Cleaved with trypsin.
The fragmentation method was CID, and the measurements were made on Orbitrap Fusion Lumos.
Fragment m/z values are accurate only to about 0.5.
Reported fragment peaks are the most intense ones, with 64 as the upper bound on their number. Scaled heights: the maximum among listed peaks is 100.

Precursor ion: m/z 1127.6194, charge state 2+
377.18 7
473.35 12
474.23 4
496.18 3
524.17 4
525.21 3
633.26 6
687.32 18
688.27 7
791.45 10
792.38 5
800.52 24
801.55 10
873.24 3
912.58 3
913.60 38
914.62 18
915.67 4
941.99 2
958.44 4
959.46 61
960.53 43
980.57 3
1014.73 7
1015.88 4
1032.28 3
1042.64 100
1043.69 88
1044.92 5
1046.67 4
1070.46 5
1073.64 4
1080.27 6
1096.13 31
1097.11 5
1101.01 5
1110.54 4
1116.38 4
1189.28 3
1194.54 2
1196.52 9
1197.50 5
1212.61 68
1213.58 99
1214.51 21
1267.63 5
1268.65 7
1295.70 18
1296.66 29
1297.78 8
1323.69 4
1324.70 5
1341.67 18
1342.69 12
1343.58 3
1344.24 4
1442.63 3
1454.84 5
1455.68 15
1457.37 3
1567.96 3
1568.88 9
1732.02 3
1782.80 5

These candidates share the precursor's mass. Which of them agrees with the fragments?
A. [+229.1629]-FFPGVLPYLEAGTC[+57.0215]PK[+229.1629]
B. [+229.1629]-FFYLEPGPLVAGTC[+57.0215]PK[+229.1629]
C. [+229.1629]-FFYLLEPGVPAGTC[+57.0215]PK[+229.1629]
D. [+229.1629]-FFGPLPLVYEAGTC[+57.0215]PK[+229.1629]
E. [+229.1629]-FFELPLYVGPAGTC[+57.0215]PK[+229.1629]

[+229.1629]-FFYLLEPGVPAGTC[+57.0215]PK[+229.1629], labeled C. A count of matched b and y ions gives 6 for A, 9 for B, 16 for C, 6 for D and 8 for E.

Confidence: very high
Peak annotations: b1 at 377.18, y2 at 473.35, y2 isotope at 474.23, a2 at 496.18, b2 at 524.17, y3 at 633.26, b3 at 687.32, b3 isotope at 688.27, y5 at 791.45, y5 isotope at 792.38, b4 at 800.52, b4 isotope at 801.55, b5 at 913.60, b5 isotope at 914.62, y7 at 959.46, y7 isotope at 960.53, b6 at 1042.64, y10-H2O at 1194.54, b8 at 1196.52, b8 isotope at 1197.50, y10 at 1212.61, a9 at 1267.63, b9 at 1295.70, y11-H2O at 1323.69, y11-NH3 at 1324.70, y11 at 1341.67, y11 isotope at 1342.69, y12 at 1454.84, y13 at 1567.96